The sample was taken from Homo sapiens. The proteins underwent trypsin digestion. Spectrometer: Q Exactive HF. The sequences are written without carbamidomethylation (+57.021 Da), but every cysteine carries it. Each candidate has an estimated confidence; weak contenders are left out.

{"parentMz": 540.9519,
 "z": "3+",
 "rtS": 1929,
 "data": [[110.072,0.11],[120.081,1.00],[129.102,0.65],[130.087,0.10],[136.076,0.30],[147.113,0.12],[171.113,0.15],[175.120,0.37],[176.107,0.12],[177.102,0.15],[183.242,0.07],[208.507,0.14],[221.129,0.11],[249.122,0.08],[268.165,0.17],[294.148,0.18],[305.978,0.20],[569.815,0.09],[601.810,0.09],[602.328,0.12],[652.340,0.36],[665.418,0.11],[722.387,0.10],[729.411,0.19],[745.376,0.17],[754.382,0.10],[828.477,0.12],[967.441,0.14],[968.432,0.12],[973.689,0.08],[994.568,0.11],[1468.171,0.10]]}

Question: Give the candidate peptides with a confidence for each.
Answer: IGFTGSTEVGKHIM[+15.9949]K
Probability: 99%

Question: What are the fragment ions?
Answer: 110.07 (immonium H), 120.08 (immonium F), 129.10 (y1-H2O), 130.09 (y1-NH3), 147.11 (y1), 171.11 (b2), 221.13 (int(FT-CO)), 249.12 (int(FT)), 294.15 (y2), 569.82 (y11-CH4SO^2), 601.81 (y11^2), 652.34 (y12^2), 722.39 (y14-CH4SO^2), 729.41 (y6), 745.38 (y14-H2O^2), 754.38 (y14^2), 828.48 (y7), 994.57 (y9-CH4SO)

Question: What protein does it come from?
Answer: Cytosolic 10-formyltetrahydrofolate dehydrogenase (ALDH1L1, O75891), residues 646 to 660.

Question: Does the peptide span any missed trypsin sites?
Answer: Missed cleavage count: 1; located after K11.

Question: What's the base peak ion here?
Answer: The peak at m/z 120.081 is immonium F: the immonium ion of phenylalanine.

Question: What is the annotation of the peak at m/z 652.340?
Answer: m/z 652.340 is due to y12^2, that is, the last 12 residues (TGSTEVGKHIMK), charge 2+.